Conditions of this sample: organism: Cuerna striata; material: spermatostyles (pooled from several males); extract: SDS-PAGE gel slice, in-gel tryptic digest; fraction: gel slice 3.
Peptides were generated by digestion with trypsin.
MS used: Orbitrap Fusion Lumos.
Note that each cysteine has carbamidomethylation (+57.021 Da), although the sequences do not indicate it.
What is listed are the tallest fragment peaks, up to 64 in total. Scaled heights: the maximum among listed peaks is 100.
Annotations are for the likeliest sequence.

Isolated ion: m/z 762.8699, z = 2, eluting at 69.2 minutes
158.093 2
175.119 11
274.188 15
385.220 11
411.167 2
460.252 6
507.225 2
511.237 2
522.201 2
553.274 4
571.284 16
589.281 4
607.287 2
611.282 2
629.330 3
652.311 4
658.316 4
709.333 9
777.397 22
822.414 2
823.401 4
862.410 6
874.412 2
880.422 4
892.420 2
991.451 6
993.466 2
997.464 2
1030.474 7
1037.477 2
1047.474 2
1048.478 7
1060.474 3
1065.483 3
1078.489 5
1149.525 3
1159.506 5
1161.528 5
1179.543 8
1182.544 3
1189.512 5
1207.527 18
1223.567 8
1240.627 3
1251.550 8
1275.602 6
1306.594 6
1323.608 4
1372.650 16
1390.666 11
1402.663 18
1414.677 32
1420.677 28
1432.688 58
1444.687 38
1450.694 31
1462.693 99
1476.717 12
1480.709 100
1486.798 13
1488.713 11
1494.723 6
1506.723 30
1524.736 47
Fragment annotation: -
Peptide candidates: unknown